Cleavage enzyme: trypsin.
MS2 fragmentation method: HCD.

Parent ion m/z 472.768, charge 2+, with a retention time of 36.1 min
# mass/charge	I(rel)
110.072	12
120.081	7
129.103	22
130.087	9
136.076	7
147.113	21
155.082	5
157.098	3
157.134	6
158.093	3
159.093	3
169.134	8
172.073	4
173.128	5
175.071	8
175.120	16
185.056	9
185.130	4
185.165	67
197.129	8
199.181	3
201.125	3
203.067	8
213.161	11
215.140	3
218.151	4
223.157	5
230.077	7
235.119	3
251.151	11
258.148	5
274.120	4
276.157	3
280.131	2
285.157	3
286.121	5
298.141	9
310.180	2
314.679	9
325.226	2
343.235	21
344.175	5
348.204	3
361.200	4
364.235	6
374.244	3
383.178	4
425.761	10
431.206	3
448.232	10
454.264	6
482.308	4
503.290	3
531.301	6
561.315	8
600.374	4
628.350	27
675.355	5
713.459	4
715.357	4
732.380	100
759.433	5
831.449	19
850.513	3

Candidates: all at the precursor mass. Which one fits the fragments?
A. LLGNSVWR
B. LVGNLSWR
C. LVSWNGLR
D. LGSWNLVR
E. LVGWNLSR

B, sequence LVGNLSWR. Count the b and y ions that match: 3 for A, 8 for B, 4 for C, 3 for D and 5 for E.

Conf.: 99%
Ions assigned: y1 +R at 175.120, y2 +W at 361.200, y3 +S at 448.232, y4 +L at 561.315, y5 +N at 675.355, y6 +G at 732.380, y7 +V at 831.449, b2 +LV at 213.161, y1-NH3 at 158.093, y2-NH3 at 344.175, y3-NH3 at 431.206, y6-NH3 at 715.357, a2 at 185.165, int VG-CO at 129.103, int VG at 157.098, int GN at 172.073, int LS-CO at 173.128, int LS at 201.125, int SW at 274.120, int GNL at 285.157, W immonium at 159.093